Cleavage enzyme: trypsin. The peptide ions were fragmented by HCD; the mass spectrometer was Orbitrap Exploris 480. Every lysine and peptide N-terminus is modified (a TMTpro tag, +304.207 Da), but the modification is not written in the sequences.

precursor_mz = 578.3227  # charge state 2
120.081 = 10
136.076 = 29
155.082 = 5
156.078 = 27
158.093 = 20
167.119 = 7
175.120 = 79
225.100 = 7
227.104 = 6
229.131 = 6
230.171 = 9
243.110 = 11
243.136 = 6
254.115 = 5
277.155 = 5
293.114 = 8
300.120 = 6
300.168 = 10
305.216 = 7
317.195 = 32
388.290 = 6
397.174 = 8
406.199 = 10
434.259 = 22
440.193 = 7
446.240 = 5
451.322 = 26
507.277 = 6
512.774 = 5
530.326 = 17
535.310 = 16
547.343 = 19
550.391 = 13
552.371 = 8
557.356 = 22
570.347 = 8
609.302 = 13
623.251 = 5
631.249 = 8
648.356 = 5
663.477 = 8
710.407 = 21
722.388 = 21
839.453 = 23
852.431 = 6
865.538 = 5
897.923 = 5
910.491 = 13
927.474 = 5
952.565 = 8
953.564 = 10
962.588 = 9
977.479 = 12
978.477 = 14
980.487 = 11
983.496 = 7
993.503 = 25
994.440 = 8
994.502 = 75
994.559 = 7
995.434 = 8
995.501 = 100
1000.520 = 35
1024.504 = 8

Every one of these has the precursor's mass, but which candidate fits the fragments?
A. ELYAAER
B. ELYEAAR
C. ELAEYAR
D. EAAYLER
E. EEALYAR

Selected: B, ELYEAAR. b and y ions matched in the spectrum: 7 for A, 10 for B, 6 for C, 3 for D and 4 for E.

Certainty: high, 99%
Peak assignments: 175.120 -> y1 | 317.195 -> y3 | 446.240 -> y4 | 609.302 -> y5 | 722.388 -> y6 | 434.259 -> b1 | 547.343 -> b2 | 710.407 -> b3 | 839.453 -> b4 | 910.491 -> b5 | 158.093 -> y1-NH3 | 229.131 -> y2-NH3 | 300.168 -> y3-NH3 | 406.199 -> internal LYE | 136.076 -> imm(Y) | 305.216 -> intact tag